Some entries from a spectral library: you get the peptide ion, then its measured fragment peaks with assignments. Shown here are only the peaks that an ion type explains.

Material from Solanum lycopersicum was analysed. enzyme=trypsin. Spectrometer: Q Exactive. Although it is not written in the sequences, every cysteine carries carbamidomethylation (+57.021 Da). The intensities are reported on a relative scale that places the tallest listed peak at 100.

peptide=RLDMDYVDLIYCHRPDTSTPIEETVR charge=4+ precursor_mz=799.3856
m/z=980.965 | y=100 | label=y16++
m/z=1008.446 | y=95 | label=b8
m/z=794.349 | y=58 | label=b6
m/z=631.287 | y=50 | label=b5
m/z=136.076 | y=50 | label=Imm-Y
m/z=1121.531 | y=44 | label=b9
m/z=1037.507 | y=44 | label=y17++
m/z=843.459 | y=44 | label=y7
m/z=899.431 | y=40 | label=y15++
m/z=1151.554 | y=28 | label=y19++
m/z=633.320 | y=24 | label=y5
m/z=1094.542 | y=24 | label=y18++ M+1
m/z=819.413 | y=19 | label=y14++
m/z=422.232 | y=18 | label=y7++
m/z=746.407 | y=17 | label=y6
m/z=175.119 | y=16 | label=y1
m/z=1094.045 | y=16 | label=y18++
m/z=1344.670 | y=14 | label=y12
m/z=183.150 | y=14 | label=internal PI-CO
m/z=1234.609 | y=12 | label=b10
m/z=1132.595 | y=12 | label=y10
m/z=215.103 | y=11 | label=internal VD
m/z=779.360 | y=8 | label=b12++
m/z=893.407 | y=8 | label=b7
m/z=211.145 | y=6 | label=internal PI
m/z=504.281 | y=5 | label=y4
m/z=1167.546 | y=5 | label=b19-H2O++
m/z=201.123 | y=5 | label=internal TV
m/z=385.222 | y=5 | label=b3
m/z=972.445 | y=4 | label=y16-NH3++
m/z=516.260 | y=4 | label=b4
m/z=447.216 | y=4 | label=b7++
m/z=615.310 | y=3 | label=y5-H2O
m/z=654.304 | y=3 | label=y16+++
m/z=375.234 | y=3 | label=y3
Estimated confidence: confident, 99%

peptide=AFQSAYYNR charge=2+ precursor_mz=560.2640
m/z=120.081 | y=100 | label=Imm-F
m/z=773.358 | y=87 | label=y6
m/z=191.118 | y=63 | label=a2
m/z=136.076 | y=45 | label=Imm-Y
m/z=901.418 | y=42 | label=y7
m/z=615.290 | y=35 | label=y4
m/z=686.326 | y=31 | label=y5
m/z=175.119 | y=30 | label=y1
m/z=452.225 | y=25 | label=y3
m/z=884.388 | y=21 | label=y7-NH3
m/z=442.207 | y=20 | label=y7-H2O++
m/z=219.113 | y=17 | label=b2
m/z=289.162 | y=14 | label=y2
m/z=276.134 | y=12 | label=internal FQ
m/z=435.198 | y=9 | label=y3-NH3
m/z=883.409 | y=9 | label=y7-H2O
m/z=272.135 | y=8 | label=y2-NH3
m/z=158.093 | y=8 | label=y1-NH3
m/z=756.333 | y=5 | label=y6-NH3
m/z=322.142 | y=4 | label=internal SAY
m/z=112.087 | y=4 | label=Imm-R-NH3
m/z=347.171 | y=3 | label=b3
Estimated confidence: confident, 99%

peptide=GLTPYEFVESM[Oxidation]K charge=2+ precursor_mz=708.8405
m/z=171.113 | y=100 | label=b2
m/z=143.118 | y=84 | label=a2
m/z=1081.521 | y=81 | label=y9-CH4SO
m/z=233.128 | y=69 | label=internal PY-CO
m/z=136.076 | y=65 | label=Imm-Y
m/z=129.102 | y=60 | label=y1-H2O
m/z=573.265 | y=60 | label=y9++
m/z=885.402 | y=54 | label=y7
m/z=1145.524 | y=52 | label=y9
m/z=261.123 | y=41 | label=internal PY
m/z=1048.468 | y=40 | label=y8
m/z=541.266 | y=40 | label=y9-CH4SO++
m/z=756.363 | y=40 | label=y6
m/z=381.182 | y=35 | label=y3
m/z=390.168 | y=34 | label=internal PYE
m/z=147.113 | y=30 | label=y1
m/z=984.468 | y=29 | label=y8-CH4SO
m/z=120.081 | y=28 | label=Imm-F
m/z=692.365 | y=24 | label=y6-CH4SO
m/z=609.286 | y=22 | label=y5
m/z=130.086 | y=13 | label=y1-NH3
m/z=510.223 | y=13 | label=y4
m/z=272.161 | y=13 | label=b3
m/z=537.236 | y=12 | label=internal PYEF
m/z=187.145 | y=9 | label=internal LT-CO
m/z=294.148 | y=8 | label=y2
m/z=614.783 | y=8 | label=y10-H2O++
m/z=153.103 | y=7 | label=b2-H2O
m/z=215.140 | y=6 | label=internal LT
Estimated confidence: confident, 99%